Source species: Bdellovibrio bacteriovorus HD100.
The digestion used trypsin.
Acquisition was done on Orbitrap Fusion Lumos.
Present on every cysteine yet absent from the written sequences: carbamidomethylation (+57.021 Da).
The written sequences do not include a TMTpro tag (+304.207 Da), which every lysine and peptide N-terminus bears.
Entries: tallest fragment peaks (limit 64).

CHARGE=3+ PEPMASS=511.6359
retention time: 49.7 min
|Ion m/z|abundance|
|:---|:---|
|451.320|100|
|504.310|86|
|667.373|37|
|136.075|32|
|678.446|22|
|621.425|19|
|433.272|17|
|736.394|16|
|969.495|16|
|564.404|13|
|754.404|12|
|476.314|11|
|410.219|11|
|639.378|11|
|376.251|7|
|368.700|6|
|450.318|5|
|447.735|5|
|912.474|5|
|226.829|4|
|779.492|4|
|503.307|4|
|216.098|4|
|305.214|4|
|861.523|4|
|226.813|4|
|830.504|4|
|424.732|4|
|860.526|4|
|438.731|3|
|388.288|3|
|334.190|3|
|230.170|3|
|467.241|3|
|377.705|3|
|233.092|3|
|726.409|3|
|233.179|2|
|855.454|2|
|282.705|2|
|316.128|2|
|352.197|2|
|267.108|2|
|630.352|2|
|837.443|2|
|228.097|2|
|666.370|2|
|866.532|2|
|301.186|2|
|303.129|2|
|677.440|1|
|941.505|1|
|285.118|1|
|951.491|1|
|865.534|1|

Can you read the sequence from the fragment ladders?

With a charge of 3+, the precursor at m/z 511.6359 amounts to 1531.886 Da as a neutral molecule.

Beginning at water plus a proton (19.018), read the y ions from the C-terminus:
y1 451.320: +432.302 = K(+304.21)
y2 564.404: +113.084 = L/I
y3 621.425: +57.021 = G
y4 678.446: +57.021 = G
y5 779.492: +101.046 = T
y6 866.532: +87.040 = S
The last y ion falls 666.36 short of MH+, which corresponds to a stretch of undetermined residues

The b ions, taken from the N-terminus, build up from a proton (1.007):
b1 376.251: +375.244 = A with the terminal +304.21
b2 433.272: +57.021 = G
b3 504.310: +71.038 = A
b4 667.373: +163.063 = Y
b5 754.404: +87.031 = S
b6 855.454: +101.050 = T
b7 912.474: +57.020 = G
b8 969.495: +57.021 = G
Difference between MH+ less water and the last b ion: 545.39 = a gap that could be K(+304.21) + L/I

Match = AGAYSTGGIK, mass (calc.) = 1531.886 Da. The mass differences alone cannot distinguish L from I.

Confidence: 0.99
Fragment annotation: 451.320 y1 | 564.404 y2 | 282.705 y2++ | 621.425 y3 | 678.446 y4 | 779.492 y5 | 866.532 y6 | 376.251 b1 | 433.272 b2 | 504.310 b3 | 667.373 b4 | 754.404 b5 | 855.454 b6 | 912.474 b7 | 969.495 b8 | 736.394 b5-H2O | 837.443 b6-H2O | 951.491 b8-H2O | 476.314 a3 | 639.378 a4 | 726.409 a5 | 941.505 a8 | 216.098 TGG internal | 303.129 STGG internal | 136.075 immonium Y | 305.214 whole tag